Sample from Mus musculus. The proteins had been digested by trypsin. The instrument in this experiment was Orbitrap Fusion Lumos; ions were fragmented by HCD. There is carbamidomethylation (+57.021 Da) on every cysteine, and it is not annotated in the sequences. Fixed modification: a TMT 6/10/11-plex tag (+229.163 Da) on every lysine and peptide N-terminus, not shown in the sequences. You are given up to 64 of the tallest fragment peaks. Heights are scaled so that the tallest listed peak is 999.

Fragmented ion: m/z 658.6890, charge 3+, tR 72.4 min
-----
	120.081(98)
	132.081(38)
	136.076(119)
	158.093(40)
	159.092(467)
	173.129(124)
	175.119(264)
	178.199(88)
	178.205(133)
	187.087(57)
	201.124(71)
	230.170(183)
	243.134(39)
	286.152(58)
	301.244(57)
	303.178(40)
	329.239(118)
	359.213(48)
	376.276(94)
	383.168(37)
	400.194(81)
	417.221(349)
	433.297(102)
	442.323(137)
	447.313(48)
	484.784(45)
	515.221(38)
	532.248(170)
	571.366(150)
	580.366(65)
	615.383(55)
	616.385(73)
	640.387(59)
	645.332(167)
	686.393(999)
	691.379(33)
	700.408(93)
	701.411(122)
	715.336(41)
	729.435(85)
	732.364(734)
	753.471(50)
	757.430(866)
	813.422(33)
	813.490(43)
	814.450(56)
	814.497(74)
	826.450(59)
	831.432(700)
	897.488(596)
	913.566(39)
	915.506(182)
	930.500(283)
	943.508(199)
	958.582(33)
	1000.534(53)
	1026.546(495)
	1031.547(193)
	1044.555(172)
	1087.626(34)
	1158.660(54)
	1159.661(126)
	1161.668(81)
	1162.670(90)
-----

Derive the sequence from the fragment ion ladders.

Precursor (3+) at m/z 658.6890: neutral mass 1973.045 Da.

y ladder, read from the C-terminal end, beginning with water plus a proton (19.018):
y1 175.119: +156.101 = R
y2 303.178: +128.059 = Q
y3 417.221: +114.043 = N
y4 532.248: +115.027 = D
y5 645.332: +113.084 = L/I
y6 732.364: +87.032 = S
y7 831.432: +99.068 = V
y8 930.500: +99.068 = V
y9 1031.547: +101.047 = T
Mass difference, last y ion to MH+: 942.51 = an unassigned stretch

For the b series, read from the N-terminus and start from a proton (1.007):
b1 329.239: +328.232 = V with the terminal +229.16
b2 442.323: +113.084 = L/I
b3 571.366: +129.043 = E
b4 686.393: +115.027 = D
b5 757.430: +71.037 = A
b6 943.508: +186.078 = W
b7 1044.555: +101.047 = T

VLEDAWTVVSLDNQR, calculated mass 1973.042 Da, is the peptide that was matched. Telling L from I takes more than these masses.

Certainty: 0.99
Fragment annotation: 686.393 b4, 757.430 b5, 732.364 y6, 831.432 y7, 1026.546 b7-H2O, 159.092 immonium W, 417.221 y3, 930.500 y8, 175.119 y1, 943.508 b6, 1031.547 y9, 230.170 cleaved tag, 1044.555 b7, 532.248 y4, 645.332 y5, 571.366 b3, 442.323 b2, 173.129 int. TV-CO, 329.239 b1, 729.435 a5, 400.194 y3-NH3, 201.124 int. TV, 286.152 y2-NH3, 301.244 a1, 715.336 y6-NH3, 158.093 y1-NH3, 303.178 y2, 243.134 int. LE, 515.221 y4-NH3, 813.422 y7-H2O